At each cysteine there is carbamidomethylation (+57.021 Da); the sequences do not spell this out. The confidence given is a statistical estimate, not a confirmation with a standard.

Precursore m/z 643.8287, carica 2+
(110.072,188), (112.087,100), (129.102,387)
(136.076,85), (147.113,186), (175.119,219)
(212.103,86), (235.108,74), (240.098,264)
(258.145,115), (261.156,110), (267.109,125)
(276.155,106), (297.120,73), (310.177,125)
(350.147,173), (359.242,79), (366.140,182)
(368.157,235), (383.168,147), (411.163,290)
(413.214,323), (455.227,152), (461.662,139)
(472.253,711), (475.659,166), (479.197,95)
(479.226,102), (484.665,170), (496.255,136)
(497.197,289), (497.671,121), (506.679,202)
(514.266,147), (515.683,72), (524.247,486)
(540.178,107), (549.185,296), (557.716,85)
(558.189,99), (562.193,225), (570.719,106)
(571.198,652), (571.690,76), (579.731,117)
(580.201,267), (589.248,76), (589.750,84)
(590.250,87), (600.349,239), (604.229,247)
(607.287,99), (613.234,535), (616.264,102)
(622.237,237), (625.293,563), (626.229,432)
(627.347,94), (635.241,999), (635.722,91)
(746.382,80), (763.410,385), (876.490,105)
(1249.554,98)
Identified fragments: y1 +K (147.113), y2 +N (261.156), y4 +PN (472.253), y5 +K (600.349), y6 +Y (763.410), y7 +I (876.490), b2 +[-18.0106]-EQ (240.098), b3 +G (297.120), b4 +N (411.163), b5 +I (524.247), y1-H2O (129.102), y4-NH3 (455.227), y6-NH3 (746.382), a2 (212.103), a4 (383.168), a5 (496.255), internal QGNI (413.214), immonium Y (136.076)
Top candidate: [-18.0106]-EQGNIYKPNNK, 75%; other, 25%

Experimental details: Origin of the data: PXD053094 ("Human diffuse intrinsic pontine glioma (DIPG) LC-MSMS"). The sample is from Homo sapiens. Sample details: material: anti-Flag immunoprecipitate from whole-cell lysate; extract: Flag affinity pull-down, SDS-PAGE gel bands. The peptides result from digestion with trypsin. MS instrument: Q Exactive HF | fragmentation: HCD.